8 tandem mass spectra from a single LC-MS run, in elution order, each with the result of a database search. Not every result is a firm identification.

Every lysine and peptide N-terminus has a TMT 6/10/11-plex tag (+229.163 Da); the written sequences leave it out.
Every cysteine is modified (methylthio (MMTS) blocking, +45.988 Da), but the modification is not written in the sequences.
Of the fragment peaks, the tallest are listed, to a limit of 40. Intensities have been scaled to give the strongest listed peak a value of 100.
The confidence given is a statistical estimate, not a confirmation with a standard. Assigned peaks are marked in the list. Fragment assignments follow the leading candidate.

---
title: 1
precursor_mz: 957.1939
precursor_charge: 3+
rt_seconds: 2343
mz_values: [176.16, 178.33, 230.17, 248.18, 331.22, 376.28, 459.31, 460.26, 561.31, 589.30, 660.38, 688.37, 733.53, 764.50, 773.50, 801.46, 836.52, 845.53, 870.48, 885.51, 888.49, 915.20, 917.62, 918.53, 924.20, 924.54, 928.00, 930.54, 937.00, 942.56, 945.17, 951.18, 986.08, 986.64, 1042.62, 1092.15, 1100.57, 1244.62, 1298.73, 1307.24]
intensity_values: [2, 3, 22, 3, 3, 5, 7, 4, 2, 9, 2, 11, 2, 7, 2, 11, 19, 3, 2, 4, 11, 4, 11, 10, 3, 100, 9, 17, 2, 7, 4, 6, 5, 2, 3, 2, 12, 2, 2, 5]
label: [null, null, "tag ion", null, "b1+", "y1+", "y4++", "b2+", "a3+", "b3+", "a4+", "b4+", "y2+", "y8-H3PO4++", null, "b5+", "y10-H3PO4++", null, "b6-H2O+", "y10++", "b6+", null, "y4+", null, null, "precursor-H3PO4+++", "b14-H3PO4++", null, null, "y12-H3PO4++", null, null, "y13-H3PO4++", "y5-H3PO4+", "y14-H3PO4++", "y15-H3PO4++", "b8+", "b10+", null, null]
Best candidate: TEEVLSPDGSPSKS(ph)PSKK
Reliability: highly likely
Alternatives: TEEVLSPDGSPS(ph)KSPSKK (less likely)
Chemical formula: C111[13C]16H214N25[15N]4O42P | Calculated monoisotopic mass: 2868.5657 Da | Residues the ladder does not order: P7-D8, G9-S10, P11-S14, P15-S16

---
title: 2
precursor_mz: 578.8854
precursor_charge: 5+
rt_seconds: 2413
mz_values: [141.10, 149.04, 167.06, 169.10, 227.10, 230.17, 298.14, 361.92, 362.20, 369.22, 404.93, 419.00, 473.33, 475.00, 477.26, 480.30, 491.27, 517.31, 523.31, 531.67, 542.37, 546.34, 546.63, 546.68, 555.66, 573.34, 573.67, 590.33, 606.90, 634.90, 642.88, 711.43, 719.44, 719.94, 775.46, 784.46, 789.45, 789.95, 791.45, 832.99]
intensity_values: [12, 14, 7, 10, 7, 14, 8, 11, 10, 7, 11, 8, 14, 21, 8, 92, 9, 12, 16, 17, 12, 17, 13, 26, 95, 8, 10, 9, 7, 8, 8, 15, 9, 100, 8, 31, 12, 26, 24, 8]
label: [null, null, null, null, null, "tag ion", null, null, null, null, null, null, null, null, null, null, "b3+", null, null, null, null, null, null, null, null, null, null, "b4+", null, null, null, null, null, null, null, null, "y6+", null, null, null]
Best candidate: SSSVAT(ph)QQTTLS(ph)SIPSHPSTAGK
Reliability: less likely
Alternatives: SSSVAT(ph)QQTTLSS(ph)IPSHPSTAGK (less likely); SSSVAT(ph)QQTTLSSIPS(ph)HPSTAGK (less likely); SSSVAT(ph)QQT(ph)TLSSIPSHPSTAGK (less likely)

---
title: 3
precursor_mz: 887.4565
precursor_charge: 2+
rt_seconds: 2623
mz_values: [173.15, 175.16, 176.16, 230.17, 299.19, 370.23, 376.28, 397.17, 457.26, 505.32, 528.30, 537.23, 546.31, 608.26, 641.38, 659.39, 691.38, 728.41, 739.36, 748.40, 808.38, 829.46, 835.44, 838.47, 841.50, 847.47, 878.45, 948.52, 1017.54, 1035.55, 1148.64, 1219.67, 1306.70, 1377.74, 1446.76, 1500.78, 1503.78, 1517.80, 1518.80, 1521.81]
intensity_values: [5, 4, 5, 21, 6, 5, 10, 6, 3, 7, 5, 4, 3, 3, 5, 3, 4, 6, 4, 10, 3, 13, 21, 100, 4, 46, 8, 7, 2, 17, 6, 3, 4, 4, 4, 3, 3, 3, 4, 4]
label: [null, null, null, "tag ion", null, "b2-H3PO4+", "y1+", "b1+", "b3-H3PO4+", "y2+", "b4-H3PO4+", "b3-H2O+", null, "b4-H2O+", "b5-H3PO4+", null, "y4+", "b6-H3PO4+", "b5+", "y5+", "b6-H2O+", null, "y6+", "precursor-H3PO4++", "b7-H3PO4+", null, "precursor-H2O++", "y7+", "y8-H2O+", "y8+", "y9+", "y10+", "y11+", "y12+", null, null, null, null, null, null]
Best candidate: S(ph)ASALSISGGEEK
Reliability: almost certain
Alternatives: nothing close
Chemical formula: C66[13C]8H127N16[15N]2O29P | Calculated monoisotopic mass: 1772.8963 Da | Residues the ladder does not order: G10-E11

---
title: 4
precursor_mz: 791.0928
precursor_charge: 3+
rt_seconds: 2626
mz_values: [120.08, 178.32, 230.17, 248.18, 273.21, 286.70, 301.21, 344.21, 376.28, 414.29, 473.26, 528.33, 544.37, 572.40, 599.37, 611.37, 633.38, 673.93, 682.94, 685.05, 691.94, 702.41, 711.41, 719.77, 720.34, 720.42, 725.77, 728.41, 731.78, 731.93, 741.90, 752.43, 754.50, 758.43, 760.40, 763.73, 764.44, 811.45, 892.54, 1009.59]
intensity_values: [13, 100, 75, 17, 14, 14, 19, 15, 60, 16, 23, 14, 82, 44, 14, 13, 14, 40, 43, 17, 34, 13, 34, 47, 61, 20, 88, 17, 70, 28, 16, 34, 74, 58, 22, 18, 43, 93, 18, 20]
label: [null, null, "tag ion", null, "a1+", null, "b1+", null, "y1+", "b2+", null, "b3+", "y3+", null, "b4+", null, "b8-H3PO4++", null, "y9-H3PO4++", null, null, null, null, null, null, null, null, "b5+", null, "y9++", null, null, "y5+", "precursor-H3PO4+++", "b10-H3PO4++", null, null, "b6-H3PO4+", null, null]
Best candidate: ALNAET(ph)PKSS(ph)PLPAK
Reliability: highly likely
Alternatives: ALNAET(ph)PKS(ph)SPLPAK (less likely)
Chemical formula: C91[13C]12H176N21[15N]3O34P2 | Calculated monoisotopic mass: 2370.2570 Da | Residues the ladder does not order: P7-S10, P11-L12, P13-A14

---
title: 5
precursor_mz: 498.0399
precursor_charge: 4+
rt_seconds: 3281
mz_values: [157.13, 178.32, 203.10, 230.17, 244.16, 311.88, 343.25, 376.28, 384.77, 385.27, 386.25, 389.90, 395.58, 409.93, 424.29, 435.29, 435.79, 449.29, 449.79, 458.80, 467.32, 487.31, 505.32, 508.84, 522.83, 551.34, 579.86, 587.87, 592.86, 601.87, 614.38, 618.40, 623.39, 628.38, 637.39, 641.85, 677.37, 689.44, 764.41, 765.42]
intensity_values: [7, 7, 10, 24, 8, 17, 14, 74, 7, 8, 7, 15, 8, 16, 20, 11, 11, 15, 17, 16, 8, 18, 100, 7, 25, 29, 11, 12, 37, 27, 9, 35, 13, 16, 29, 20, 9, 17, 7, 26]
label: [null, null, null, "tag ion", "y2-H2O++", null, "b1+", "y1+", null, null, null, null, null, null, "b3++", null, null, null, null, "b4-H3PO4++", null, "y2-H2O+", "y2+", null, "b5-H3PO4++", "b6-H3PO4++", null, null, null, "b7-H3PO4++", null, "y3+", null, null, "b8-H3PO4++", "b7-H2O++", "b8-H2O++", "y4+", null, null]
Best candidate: IFKS(ph)QGTALEK
Reliability: almost certain
Alternatives: nothing close
Chemical formula: C79[13C]12H153N17[15N]3O26P | Calculated monoisotopic mass: 1988.1316 Da | Residues the ladder does not order: F2-K3, S4-T7

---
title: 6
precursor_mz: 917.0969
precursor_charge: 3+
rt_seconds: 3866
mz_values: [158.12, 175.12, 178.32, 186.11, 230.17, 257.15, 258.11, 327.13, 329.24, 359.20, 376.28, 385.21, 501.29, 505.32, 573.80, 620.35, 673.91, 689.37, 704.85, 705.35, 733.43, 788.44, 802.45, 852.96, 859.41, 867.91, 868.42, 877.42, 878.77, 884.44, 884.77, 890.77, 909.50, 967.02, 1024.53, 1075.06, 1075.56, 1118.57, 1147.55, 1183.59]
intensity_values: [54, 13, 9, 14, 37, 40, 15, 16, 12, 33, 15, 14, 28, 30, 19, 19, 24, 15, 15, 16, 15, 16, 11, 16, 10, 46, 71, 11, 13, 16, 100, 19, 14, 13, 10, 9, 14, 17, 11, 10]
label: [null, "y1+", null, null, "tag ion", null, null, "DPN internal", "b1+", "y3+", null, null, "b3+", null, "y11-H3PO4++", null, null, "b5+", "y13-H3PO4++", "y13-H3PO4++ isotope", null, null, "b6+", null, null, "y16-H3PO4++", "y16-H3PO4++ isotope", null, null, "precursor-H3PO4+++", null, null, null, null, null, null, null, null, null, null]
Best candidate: VGDTSLDPNDFDFTVTGRGS(ph)PSR
Reliability: more likely than not
Alternatives: VGDTSLDPNDFDFTVT(ph)GRGSPSR (less likely); VGDTSLDPNDFDFT(ph)VTGRGSPSR (less likely)

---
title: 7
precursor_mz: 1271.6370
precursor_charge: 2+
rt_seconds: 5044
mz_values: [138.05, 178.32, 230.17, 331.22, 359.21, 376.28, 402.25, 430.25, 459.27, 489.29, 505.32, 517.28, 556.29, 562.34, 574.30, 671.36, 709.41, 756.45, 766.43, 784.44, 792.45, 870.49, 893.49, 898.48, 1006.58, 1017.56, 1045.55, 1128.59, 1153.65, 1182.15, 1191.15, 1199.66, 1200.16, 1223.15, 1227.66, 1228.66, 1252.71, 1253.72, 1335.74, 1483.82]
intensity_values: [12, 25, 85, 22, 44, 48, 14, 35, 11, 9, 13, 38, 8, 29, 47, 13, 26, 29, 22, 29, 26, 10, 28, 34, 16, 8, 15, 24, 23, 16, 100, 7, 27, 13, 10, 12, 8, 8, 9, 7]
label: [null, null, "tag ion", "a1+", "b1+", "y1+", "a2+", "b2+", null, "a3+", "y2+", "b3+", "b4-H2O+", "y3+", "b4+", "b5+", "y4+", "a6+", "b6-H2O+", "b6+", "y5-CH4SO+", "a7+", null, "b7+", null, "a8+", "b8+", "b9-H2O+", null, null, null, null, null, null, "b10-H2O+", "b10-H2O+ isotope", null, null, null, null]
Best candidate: EASGPINFTVFLT(ph)M(ox)FGEK
Reliability: more likely than not
Alternatives: EASGPINFT(ph)VFLTM(ox)FGEK (less likely)

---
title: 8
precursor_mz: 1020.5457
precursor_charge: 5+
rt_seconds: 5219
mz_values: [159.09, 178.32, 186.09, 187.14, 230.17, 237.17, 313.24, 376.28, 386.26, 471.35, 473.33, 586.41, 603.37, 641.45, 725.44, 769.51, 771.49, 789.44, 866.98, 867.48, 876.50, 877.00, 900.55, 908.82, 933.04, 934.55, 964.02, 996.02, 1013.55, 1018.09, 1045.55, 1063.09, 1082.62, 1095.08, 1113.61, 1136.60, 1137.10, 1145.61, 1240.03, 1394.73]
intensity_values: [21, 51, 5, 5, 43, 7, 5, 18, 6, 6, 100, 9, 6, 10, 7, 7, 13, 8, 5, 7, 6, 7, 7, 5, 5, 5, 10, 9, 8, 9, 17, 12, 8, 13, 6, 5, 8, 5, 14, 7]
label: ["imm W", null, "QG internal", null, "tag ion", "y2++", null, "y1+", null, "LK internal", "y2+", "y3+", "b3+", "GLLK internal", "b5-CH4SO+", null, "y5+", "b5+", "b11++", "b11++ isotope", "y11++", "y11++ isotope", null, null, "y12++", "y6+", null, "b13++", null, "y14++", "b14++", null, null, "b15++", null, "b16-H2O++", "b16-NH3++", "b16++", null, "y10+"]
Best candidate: M(ox)LLADQGQSWKEEVVTIDTWMQGLLKPTCLYGQLPK
Reliability: highly likely
Alternatives: nothing close
Chemical formula: C219[13C]16H377N49[15N]4O63S4 | Calculated monoisotopic mass: 5097.7227 Da | Residues the ladder does not order: M1-L3, A4-D5, Q6-K11, I17-Q22, G23-L24, P27-L30, G32-Q33

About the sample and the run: The sample comes from Mus musculus. Protein cleavage by trypsin. The mass spectrometer used for acquisition was Orbitrap Fusion Lumos.